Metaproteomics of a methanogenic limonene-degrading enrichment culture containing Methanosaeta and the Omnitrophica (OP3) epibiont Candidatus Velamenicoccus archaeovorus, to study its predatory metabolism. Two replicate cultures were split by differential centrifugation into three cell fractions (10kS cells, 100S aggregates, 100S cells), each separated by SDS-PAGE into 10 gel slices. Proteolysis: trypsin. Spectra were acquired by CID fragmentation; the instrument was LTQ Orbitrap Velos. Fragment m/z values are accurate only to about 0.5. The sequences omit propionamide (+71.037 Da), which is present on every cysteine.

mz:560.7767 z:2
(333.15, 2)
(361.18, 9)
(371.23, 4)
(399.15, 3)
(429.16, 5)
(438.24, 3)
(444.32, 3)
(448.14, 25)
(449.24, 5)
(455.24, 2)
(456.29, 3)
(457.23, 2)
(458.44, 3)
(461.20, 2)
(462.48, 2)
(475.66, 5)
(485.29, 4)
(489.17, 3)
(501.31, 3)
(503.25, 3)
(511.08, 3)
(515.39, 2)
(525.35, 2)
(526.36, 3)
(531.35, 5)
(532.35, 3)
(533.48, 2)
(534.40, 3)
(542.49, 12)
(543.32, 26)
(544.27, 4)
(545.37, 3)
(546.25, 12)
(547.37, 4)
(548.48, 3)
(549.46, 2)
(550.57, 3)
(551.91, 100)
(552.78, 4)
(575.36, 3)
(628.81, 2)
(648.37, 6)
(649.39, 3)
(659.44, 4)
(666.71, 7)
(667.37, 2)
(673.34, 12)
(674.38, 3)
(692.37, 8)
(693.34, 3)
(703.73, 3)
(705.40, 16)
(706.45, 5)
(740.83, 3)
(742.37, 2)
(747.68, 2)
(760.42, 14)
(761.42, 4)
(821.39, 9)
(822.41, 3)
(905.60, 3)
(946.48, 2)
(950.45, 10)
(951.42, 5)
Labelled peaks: 361.18: y2; 429.16: b4; 448.14: y3; 449.24: y3 M+1; 543.32: y4-18; 551.91: precursor-18(2+); 673.34: b6; 692.37: y5; 693.34: y5 M+1; 742.37: b7-18; 760.42: b7; 761.42: b7 M+1; 821.39: y6; 822.41: y6 M+1; 946.48: b8; 950.45: y7; 951.42: y7 M+1
Interpretation: VAEEMISWR (0.99)
Mods: none
Chemical formula: C49H77N13O15S
Theoretical neutral mass: 1119.5383 Da
Intensity explained: 57%
Bond coverage: 6 of 8
Measured neutral mass: 1119.539 Da
Order taken from the database: V1-A2, M5-I6